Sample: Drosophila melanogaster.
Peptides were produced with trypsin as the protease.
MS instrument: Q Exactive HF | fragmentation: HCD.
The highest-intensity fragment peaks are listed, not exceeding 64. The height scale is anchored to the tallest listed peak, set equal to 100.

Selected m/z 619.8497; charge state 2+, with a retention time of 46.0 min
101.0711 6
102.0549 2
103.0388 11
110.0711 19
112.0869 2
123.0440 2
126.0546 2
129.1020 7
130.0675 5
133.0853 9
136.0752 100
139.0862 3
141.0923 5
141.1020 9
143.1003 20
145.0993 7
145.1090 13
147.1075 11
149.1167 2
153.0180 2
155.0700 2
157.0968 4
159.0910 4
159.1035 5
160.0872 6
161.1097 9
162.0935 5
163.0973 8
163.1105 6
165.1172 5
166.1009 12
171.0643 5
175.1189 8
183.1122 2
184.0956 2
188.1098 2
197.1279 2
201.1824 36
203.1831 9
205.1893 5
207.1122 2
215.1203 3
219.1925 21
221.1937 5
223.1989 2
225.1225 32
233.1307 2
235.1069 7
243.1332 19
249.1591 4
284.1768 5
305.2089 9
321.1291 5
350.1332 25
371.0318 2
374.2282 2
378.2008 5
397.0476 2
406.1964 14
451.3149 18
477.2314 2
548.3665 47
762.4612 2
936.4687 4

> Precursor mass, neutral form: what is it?
1237.685 Da, obtained as 2 × (m/z − 1.00728).

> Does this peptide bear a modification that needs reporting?
Modified: yes (acetylation on the N-terminus and an iTRAQ 8-plex tag on K8).

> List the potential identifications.
#1 [+42.0106]-SIYADVPK[+304.2054] [almost certain]

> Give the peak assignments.
102.0549 [a1]; 136.0752 [immonium Y]; 225.1225 [b2-H2O]; 243.1332 [b2]; 305.2089 [tag ion]; 350.1332 [YAD internal]; 378.2008 [a3]; 406.1964 [b3]; 451.3149 [y1]; 477.2314 [b4]; 548.3665 [y2]; 762.4612 [y4]

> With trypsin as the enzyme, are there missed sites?
The peptide contains none.

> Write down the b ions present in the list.
b2, b3 and b4.

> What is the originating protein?
Aspartate aminotransferase, cytoplasmic (Got1, Q8IHB4), residues 34 to 41.

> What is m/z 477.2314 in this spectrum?
The annotation at m/z 477.2314 is b4, which stands for the first 4 residues (SIYA), charge 1+.